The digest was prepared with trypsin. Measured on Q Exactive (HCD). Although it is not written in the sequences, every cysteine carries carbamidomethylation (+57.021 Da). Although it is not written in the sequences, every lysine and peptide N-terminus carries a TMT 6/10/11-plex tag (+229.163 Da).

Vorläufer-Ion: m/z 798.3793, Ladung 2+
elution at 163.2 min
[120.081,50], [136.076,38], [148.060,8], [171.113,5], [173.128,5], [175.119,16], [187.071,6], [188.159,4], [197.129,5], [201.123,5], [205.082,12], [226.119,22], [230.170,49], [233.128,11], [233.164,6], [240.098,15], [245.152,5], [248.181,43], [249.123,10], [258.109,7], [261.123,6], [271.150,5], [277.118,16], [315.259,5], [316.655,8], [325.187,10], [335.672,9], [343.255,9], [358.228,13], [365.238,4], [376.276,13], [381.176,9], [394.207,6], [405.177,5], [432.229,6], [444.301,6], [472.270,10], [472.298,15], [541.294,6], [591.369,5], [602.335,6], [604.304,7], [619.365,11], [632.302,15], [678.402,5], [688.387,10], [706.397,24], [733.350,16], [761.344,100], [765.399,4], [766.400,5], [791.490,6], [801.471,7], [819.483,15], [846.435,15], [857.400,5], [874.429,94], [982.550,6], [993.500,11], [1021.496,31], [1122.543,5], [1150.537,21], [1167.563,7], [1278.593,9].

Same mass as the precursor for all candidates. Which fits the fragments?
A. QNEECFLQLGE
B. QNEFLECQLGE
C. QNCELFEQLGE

Chosen: C (QNCELFEQLGE).

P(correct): 0.99
Fragment ions: y1 at 148.06, y2 at 205.08, b1 at 358.23, b2 at 472.27, b3 at 632.30, b4 at 761.34, b5 at 874.43, b6 at 1021.50, b7 at 1150.54, b8 at 1278.59, y2-H2O at 187.07, b5-NH3 at 857.40, a3 at 604.30, a4 at 733.35, a5 at 846.44, a6 at 993.50, a7 at 1122.54, int. LG at 171.11, int. EQ-H2O at 240.10, int. FE-CO at 249.12, int. EQ at 258.11, int. FE at 277.12, int. FEQ at 405.18, F immonium at 120.08, whole tag at 230.17